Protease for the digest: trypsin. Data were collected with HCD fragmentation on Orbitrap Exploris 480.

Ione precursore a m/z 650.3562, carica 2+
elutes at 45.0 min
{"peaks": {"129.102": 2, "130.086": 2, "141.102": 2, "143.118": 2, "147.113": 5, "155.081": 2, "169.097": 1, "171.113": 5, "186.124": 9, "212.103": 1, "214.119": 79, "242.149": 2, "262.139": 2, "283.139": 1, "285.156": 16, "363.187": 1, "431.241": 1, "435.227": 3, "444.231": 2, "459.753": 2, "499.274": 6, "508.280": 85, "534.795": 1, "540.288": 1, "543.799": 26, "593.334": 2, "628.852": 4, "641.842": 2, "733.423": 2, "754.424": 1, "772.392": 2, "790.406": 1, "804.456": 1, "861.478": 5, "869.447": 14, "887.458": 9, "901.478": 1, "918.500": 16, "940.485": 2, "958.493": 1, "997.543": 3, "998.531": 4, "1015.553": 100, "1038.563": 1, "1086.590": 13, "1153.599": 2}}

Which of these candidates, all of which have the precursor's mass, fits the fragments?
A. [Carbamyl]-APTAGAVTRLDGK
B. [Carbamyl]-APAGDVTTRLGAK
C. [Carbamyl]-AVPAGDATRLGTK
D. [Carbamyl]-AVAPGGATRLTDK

Which one? D, [Carbamyl]-AVAPGGATRLTDK. Totals of matched b and y ions: 4 for A, 5 for B, 10 for C and 18 for D.

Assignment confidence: 0.85
Annotated peaks: 147.11 y1; 262.14 y2; 363.19 y3; 733.42 y6; 804.46 y7; 861.48 y8; 431.24 y8^2+; 918.50 y9; 459.75 y9^2+; 1015.55 y10; 508.28 y10^2+; 1086.59 y11; 543.80 y11^2+; 593.33 y12^2+; 214.12 b2; 285.16 b3; 1038.56 b11; 1153.60 b12; 129.10 y1-H2O; 130.09 y1-NH3; 901.48 y9-NH3; 997.54 y10-H2O; 998.53 y10-NH3; 499.27 y10-H2O^2+; 534.80 y11-H2O^2+; 186.12 a2; 641.84 precursor-NH3^2+; 141.10 internal AP-CO; 143.12 internal VA-CO; 155.08 internal PG; 169.10 internal AP; 171.11 internal VA; 212.10 internal PGG; 283.14 internal APGG; 540.29 internal PGGATR